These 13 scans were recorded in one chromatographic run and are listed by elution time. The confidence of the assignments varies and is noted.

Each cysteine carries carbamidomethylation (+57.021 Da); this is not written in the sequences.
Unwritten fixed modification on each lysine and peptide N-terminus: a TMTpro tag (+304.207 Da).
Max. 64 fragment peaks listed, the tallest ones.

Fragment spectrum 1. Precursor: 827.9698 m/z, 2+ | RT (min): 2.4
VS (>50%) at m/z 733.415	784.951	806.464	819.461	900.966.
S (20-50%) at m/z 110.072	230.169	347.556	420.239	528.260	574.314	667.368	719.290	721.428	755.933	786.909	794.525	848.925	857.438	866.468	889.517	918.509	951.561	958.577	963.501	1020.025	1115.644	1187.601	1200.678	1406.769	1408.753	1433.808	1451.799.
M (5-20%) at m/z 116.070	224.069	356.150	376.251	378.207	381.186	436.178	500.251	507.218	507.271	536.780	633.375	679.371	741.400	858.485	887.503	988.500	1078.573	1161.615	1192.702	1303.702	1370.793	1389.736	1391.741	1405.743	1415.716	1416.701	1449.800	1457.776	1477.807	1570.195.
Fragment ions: no ion series assigned
Leading candidate: no confident match

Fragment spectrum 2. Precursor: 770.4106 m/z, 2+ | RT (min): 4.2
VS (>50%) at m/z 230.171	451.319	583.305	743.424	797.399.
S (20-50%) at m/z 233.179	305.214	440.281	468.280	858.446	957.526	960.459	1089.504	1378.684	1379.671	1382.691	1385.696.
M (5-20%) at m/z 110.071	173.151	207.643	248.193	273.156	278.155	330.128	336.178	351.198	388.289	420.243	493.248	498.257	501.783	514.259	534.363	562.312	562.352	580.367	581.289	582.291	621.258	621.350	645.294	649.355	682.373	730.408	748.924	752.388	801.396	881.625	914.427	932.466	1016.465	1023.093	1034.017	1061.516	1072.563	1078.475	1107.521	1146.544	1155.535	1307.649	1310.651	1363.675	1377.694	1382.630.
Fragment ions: no ion series assigned
Leading candidate: unknown

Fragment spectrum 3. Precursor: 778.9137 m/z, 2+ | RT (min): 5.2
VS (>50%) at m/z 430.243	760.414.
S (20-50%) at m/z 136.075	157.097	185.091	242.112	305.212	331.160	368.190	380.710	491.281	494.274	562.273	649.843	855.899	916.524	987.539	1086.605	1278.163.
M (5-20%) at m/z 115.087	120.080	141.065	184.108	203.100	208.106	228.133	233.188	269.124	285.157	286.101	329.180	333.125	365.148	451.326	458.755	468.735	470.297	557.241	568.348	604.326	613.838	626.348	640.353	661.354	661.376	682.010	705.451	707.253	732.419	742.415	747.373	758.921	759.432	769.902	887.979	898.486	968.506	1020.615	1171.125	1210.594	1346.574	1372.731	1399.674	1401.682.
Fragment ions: no ion series assigned
Leading candidate: no reliable match

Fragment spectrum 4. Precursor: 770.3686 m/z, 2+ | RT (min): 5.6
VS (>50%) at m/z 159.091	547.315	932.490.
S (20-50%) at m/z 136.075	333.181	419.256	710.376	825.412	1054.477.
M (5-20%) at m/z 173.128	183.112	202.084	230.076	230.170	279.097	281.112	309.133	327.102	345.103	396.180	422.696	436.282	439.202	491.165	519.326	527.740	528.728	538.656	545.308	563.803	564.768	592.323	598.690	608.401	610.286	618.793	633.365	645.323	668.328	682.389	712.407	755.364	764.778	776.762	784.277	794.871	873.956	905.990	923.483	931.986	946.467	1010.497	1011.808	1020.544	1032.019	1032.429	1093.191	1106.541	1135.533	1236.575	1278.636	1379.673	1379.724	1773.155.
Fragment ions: no ion series assigned
Leading candidate: none found

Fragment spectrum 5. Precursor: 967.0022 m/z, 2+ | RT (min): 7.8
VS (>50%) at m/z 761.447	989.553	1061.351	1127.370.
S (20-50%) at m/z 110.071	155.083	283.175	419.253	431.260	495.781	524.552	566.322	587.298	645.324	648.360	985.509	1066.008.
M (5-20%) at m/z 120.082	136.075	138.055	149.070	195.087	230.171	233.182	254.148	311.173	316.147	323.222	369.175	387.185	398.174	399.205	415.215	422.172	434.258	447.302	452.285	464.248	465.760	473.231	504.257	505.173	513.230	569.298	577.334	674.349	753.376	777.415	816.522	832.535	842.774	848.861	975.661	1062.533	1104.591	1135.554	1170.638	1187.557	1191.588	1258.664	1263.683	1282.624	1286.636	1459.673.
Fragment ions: no ion series assigned
Leading candidate: none found

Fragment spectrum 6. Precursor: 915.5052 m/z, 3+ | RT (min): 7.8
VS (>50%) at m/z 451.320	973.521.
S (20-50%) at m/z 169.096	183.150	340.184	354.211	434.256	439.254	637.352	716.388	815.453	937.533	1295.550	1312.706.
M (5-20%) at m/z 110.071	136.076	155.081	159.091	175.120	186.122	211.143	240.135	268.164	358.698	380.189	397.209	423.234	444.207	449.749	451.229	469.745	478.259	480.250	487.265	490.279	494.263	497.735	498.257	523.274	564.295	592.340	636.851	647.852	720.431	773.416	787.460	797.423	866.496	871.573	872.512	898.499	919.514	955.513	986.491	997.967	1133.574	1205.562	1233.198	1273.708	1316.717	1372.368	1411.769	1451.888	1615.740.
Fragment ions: no ion series assigned
Leading candidate: no peptide assigned

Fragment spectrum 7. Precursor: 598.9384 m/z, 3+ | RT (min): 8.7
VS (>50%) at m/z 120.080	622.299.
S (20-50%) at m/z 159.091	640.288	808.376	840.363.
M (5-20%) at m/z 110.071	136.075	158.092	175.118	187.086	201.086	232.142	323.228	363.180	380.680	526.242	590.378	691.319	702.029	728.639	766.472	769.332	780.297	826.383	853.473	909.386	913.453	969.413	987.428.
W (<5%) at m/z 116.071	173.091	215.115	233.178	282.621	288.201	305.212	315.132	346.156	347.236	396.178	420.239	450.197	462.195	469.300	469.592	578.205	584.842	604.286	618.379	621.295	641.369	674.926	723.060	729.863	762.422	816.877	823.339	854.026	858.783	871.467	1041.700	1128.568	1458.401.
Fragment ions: no ion series assigned
Leading candidate: no confident match

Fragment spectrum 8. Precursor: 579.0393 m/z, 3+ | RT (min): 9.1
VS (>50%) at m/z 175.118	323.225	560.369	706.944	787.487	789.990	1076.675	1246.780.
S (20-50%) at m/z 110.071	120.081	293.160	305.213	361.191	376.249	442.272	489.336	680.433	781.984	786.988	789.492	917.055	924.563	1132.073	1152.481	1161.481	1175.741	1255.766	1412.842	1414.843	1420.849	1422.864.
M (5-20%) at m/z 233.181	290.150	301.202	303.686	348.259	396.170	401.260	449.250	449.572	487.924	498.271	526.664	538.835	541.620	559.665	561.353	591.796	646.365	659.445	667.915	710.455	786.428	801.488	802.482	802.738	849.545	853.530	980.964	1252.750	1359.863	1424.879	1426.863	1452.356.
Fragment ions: no ion series assigned
Leading candidate: none found

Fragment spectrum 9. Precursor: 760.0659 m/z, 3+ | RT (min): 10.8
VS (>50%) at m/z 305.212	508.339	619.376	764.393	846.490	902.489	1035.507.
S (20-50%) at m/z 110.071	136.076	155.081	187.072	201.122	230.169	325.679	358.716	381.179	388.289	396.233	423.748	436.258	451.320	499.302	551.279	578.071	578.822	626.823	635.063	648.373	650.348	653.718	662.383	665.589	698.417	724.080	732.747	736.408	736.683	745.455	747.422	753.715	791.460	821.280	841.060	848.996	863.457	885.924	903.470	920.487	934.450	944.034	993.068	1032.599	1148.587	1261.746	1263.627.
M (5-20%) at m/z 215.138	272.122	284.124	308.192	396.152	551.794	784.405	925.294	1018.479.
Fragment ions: no ion series assigned
Leading candidate: unknown

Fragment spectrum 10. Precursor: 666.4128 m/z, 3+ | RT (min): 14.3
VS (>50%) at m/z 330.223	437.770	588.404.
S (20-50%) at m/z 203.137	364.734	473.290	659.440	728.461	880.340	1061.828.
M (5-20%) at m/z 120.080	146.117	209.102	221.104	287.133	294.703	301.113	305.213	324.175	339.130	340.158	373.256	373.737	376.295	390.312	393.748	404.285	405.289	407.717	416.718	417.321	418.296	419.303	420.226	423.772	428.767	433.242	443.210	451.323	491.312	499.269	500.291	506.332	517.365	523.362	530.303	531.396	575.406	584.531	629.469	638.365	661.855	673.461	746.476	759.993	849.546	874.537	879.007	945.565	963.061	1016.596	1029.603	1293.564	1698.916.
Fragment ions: no ion series assigned
Leading candidate: none found

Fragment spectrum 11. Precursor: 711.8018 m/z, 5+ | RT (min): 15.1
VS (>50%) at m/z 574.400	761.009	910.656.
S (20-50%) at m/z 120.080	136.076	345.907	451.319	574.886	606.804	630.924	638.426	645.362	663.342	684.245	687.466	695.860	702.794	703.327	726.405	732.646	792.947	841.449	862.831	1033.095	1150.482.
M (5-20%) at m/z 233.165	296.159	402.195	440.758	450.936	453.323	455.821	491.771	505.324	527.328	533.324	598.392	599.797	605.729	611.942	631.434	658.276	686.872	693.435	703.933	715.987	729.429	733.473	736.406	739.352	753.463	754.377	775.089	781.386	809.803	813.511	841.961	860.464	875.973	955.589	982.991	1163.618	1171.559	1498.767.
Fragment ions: no ion series assigned
Leading candidate: no peptide assigned

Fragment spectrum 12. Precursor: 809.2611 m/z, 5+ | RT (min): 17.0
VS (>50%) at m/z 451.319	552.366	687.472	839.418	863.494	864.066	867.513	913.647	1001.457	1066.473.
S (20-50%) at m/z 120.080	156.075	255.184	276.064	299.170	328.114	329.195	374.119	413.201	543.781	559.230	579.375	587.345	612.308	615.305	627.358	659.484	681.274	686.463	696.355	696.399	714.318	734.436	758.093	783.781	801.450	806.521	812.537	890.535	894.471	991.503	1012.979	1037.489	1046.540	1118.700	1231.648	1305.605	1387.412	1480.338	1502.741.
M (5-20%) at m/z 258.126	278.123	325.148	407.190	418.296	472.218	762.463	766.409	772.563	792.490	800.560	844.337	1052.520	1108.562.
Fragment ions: y1 +K at 451.319 | y2 +Q at 579.375 | y4 +VQ at 806.521 | y7 +QLA at 1118.700 | b1 +I at 418.296 | b4 +VGL at 687.472 | b5 +I at 800.560 | b6 +I at 913.647 | a5 at 772.563
Leading candidate: IVGLIIPANCVSPLVNLLSTSDQSQQLAVQQK, 90%

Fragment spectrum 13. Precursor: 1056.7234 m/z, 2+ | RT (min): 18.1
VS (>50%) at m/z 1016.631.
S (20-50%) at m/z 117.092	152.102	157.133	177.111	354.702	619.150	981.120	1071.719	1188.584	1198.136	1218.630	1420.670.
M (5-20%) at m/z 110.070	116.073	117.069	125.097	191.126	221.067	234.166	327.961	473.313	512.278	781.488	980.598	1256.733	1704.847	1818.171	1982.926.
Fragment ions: no ion series assigned
Leading candidate: no peptide assigned

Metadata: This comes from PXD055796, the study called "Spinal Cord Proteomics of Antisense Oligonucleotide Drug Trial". Origin (species): Homo sapiens. Sample conditions: run type: fraction series; material: spinal cord tissue; extract: high-pH reversed-phase peptide fraction; fraction: 57. Proteolytic enzyme: trypsin. Fragmentation by HCD; spectra measured on Orbitrap Astral.